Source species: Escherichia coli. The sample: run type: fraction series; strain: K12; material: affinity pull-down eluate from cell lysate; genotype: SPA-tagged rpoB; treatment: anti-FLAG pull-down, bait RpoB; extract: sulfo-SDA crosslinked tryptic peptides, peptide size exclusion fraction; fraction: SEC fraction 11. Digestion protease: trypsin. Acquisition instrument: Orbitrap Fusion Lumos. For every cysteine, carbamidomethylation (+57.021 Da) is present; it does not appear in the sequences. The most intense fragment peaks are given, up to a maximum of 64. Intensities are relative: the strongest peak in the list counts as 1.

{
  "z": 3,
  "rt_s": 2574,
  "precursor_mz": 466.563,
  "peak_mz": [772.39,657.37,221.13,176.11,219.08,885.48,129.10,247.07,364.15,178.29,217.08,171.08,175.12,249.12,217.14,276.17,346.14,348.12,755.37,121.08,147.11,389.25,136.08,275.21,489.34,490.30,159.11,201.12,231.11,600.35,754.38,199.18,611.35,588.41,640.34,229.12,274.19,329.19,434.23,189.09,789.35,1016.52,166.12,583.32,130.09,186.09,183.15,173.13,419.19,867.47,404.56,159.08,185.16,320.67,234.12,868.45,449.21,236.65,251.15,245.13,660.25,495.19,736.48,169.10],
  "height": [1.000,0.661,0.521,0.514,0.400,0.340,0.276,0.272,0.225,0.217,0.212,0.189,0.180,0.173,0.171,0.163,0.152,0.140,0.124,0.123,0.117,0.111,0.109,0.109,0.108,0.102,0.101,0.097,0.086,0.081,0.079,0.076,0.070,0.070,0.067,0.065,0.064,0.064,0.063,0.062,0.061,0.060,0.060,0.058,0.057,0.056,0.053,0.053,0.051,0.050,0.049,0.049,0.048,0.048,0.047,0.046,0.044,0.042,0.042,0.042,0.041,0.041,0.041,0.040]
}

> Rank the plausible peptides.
{"FTDMIDGQTITR": "very strong"}

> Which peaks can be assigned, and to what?
175.12 is y1; 189.09 is int. TD-CO; 201.12 is int. ID-CO; 217.08 is int. TD; 217.14 is int. MI-CO; 219.08 is int. DM-CO; 221.13 is a2; 229.12 is int. ID; 231.11 is b2-H2O; 236.65 is y4-H2O²⁺; 245.13 is int. MI; 247.07 is int. DM; 249.12 is b2; 276.17 is y2; 329.19 is y6-H2O²⁺; 346.14 is b3-H2O; 348.12 is int. TDM; 364.15 is b3; 389.25 is y3; 490.30 is y4; 495.19 is b4; 600.35 is y5-H2O; 657.37 is y6-H2O; 772.39 is y7-H2O; 885.48 is y8-H2O; 1016.52 is y9-H2O

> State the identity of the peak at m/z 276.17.
The ion at m/z 276.17 is y2, corresponding to the last 2 residues (TR), charge 1+.

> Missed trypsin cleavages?
Count: 0.

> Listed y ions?
y1, y2, y3 and y4.

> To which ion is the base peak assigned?
The peak at m/z 772.39 comes from y7-H2O, that is, the last 7 residues (DGQTITR), charge 1+ after loss of water.